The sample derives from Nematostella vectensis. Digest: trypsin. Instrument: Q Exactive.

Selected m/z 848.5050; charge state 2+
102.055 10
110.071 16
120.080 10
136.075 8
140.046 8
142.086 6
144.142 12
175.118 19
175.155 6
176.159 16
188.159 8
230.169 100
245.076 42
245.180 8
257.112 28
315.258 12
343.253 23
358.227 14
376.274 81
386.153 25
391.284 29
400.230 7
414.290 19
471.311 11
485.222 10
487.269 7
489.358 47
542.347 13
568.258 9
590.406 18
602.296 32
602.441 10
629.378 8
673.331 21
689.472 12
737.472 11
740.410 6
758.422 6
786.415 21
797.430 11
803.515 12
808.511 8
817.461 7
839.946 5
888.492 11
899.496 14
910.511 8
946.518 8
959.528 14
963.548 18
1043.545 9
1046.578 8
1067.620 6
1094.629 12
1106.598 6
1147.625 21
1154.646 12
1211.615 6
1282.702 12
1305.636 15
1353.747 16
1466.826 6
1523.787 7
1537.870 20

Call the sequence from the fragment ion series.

The precursor appears at m/z 848.5050 with charge 2+; its neutral mass is 1694.995 Da.

y ladder, starting at 19.018 for water plus a proton, read from the C-terminus:
y1 376.274: +357.256 = K(+229.16)
y2 489.358: +113.084 = L/I
y3 590.406: +101.048 = T
y4 737.472: +147.066 = F
y5 808.511: +71.039 = A
y 1067.620: +259.109 = a gap (could be C(+57.02) + V, or M + Q, in either order)
y 1154.646: +87.026 = S
y 1282.702: +128.056 = a gap (could be Q, or A + G, in either order)
y 1353.747: +71.045 = A
Step from the last y ion to MH+: 342.26 = L/I with the terminal +229.16

b series, read from the N-terminus, starting from a proton (1.007):
b1 343.253: +342.246 = L/I with the terminal +229.16
b2 414.290: +71.037 = A
b3 471.311: +57.021 = G
b4 542.347: +71.036 = A
b5 629.378: +87.031 = S
b7 817.461: +188.083 = a gap (could be S + T, in either order)
b8 888.492: +71.031 = A
b9 959.528: +71.036 = A
b10 1106.598: +147.070 = F
Last b ion to whole peptide (MH+, less water): 571.39 = unidentified residues

From these steps alone: (tmt)-LAGAS{188.083}AAFTLK(tmt). Any L could be I.

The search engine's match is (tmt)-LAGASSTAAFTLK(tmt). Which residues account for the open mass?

ST accounts for the 188.083 gap (calc. 188.080).
Peptide mass: 1694.997 Da (calculated).

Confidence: 0.99
Ion assignments: 230.17 (intact tag), 376.27 (y1), 489.36 (y2), 343.25 (b1), 414.29 (b2), 590.41 (y3), 1353.75 (y12), 959.53 (b9), 542.35 (b4), 1282.70 (y11), 315.26 (a1), 1154.65 (y9), 737.47 (y4), 471.31 (b3), 888.49 (b8), 120.08 (imm. F), 629.38 (b5), 808.51 (y5), 817.46 (b7), 1106.60 (b10), 1067.62 (y8)